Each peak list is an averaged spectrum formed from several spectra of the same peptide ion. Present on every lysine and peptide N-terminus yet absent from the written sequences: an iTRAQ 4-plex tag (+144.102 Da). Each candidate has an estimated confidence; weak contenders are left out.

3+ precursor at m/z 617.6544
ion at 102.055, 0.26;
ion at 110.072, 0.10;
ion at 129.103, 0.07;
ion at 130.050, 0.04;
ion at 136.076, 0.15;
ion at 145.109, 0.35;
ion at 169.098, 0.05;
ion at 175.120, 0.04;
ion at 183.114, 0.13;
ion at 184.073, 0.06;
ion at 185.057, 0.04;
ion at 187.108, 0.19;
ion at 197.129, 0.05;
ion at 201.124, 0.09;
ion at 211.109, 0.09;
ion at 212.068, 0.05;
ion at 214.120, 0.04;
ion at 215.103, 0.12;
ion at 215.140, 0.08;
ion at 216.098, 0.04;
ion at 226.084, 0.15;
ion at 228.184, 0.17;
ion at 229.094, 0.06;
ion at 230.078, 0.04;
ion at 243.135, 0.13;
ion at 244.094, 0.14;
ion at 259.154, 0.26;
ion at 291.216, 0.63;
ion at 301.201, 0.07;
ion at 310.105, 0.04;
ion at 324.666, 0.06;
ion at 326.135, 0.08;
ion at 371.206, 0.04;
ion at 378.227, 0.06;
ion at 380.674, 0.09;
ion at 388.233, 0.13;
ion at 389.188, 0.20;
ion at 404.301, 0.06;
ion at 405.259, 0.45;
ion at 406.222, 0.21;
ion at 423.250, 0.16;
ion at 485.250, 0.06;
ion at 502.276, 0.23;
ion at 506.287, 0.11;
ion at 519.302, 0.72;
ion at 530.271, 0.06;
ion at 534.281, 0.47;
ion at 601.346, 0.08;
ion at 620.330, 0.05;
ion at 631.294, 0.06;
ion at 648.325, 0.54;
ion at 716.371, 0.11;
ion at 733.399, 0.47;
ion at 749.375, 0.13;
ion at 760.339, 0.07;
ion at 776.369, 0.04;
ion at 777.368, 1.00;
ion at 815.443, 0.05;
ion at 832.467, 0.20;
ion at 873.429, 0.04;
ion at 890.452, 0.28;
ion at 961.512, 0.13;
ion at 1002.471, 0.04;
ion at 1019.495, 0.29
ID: NFQNELEVDVNNK [0.99]
Chemical formula: C74[13C]6H127N21[15N]2O27
Monoisotopic mass: 1849.9414 Da
Share of listed intensity explained: 80%
Order taken from the database: D9-V10
Fragment annotation: 102.06 -> Imm-E; 145.11 -> intact tag; 187.11 -> internal-VD-CO; 214.12 -> internal-VN; 215.10 -> internal-VD; 215.14 -> internal-EL-CO; 216.10 -> internal-NE-CO; 226.08 -> internal-NE-H2O; 229.09 -> internal-NN; 243.14 -> internal-EL; 244.09 -> internal-NE; 259.15 -> b1; 291.22 -> y1; 378.23 -> a2; 388.23 -> y2-NH3; 405.26 -> y2; 406.22 -> b2; 502.28 -> y3-NH3; 506.29 -> a3; 519.30 -> y3; 534.28 -> b3; 601.35 -> y4-NH3; 620.33 -> a4; 631.29 -> b4-NH3; 648.33 -> b4; 716.37 -> y5-NH3; 733.40 -> y5; 749.38 -> a5; 760.34 -> b5-NH3; 777.37 -> b5; 815.44 -> y6-NH3; 832.47 -> y6; 873.43 -> b6-NH3; 890.45 -> b6; 961.51 -> y7; 1002.47 -> b7-NH3; 1019.50 -> b7

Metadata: The sample was obtained from Plasmodium falciparum. Which fragmentation method? HCD.